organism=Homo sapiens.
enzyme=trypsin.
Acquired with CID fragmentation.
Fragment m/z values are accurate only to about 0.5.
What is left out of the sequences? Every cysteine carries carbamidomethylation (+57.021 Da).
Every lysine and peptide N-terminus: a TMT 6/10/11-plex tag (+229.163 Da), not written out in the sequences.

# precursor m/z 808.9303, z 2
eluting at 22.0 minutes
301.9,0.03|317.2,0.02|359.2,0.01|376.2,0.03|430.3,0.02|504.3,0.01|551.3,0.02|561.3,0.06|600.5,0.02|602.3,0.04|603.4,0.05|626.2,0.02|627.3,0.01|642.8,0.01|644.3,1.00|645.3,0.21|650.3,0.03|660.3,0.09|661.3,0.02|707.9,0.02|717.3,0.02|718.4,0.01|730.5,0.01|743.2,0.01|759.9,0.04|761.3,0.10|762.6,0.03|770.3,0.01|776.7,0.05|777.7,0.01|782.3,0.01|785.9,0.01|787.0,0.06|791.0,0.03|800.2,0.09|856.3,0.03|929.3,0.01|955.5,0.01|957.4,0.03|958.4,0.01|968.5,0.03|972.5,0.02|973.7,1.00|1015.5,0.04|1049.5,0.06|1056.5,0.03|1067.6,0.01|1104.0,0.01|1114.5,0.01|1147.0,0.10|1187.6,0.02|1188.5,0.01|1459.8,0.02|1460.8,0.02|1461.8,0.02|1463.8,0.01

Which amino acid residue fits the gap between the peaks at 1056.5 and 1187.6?
A residue mass of 131.0, that of methionine (M), matches the observed gap of 131.1.

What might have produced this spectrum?
- SIMVTPDPSTPSR [confident]

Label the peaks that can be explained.
b(2) = 430.3, b(3) = 561.3, y(6)-H2O = 626.2, y(6) = 644.3, y(6) isotope = 645.3, b(4) = 660.3, b(4) isotope = 661.3, b(5) = 761.3, parent-H2O 2+ = 800.2, y(8) = 856.3, b(7)-H2O = 955.5, y(9) = 957.4, y(9) isotope = 958.4, y(10) = 1056.5, y(11) = 1187.6, y(11) isotope = 1188.5

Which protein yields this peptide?
tRNA (34-2'-O)-methyltransferase regulator WDR6 (WDR6, Q9NNW5), residues 815 to 827.

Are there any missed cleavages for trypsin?
There are none.

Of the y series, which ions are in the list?
y6, y8, y9, y10 and y11.

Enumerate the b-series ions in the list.
b2, b3, b4 and b5.